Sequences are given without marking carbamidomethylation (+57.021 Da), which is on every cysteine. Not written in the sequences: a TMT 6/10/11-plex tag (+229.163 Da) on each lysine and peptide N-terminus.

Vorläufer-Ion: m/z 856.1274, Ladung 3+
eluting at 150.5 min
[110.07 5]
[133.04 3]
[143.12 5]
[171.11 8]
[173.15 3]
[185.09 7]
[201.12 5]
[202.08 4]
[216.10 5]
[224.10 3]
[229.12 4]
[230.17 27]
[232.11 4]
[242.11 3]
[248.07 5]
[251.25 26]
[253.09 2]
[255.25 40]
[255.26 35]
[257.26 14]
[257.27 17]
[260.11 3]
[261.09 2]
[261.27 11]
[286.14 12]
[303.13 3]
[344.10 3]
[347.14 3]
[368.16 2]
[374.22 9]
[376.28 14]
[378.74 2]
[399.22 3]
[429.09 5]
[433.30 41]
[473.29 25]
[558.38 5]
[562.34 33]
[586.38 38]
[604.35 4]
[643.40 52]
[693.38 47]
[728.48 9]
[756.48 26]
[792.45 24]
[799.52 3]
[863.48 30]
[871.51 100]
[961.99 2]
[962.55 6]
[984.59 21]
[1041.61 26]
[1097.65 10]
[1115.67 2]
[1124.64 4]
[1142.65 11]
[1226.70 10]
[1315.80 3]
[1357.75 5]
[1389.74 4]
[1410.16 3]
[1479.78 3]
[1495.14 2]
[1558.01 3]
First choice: GSVIGIDLGTTNSCVAVMEGK (confidence 99%)
Elemental formula: C103[13C]8H190N26[15N]2O36S2 | Calculated mass: 2565.3548 Da | Precursor error: +2.2 ppm | Matched intensity: 73% | Bonds covered: 17 of 20 | Precursor neutral mass: 2565.360 Da | Residues whose order the peaks leave open: G1-S2, T11-N12, S13-C14
Identified fragments: 871.51 b7, 643.40 b5, 693.38 y4, 433.30 y2, 586.38 b4, 562.34 y3, 863.48 y6, 230.17 whole tag, 756.48 b6, 1041.61 b9, 473.29 b3, 792.45 y5, 984.59 b8, 376.28 y1, 286.14 internal GID, 1142.65 b10, 728.48 a6, 374.22 b2, 171.11 internal IG, 962.55 y7, 143.12 internal IG-CO, 216.10 internal TN, 248.07 internal SC, 1357.75 b12, 201.12 internal ID-CO, 558.38 a4, 229.12 internal ID, 232.11 internal CV-CO, 202.08 internal NS, 303.13 internal TNS, 133.04 imm C(cam), 260.11 internal CV, 347.14 internal SCV, 399.22 internal IGID, 261.09 internal ME

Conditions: Organism of origin: Cyprinodon variegatus. The digest was prepared with trypsin. Mass spectrometer: LTQ Orbitrap Elite.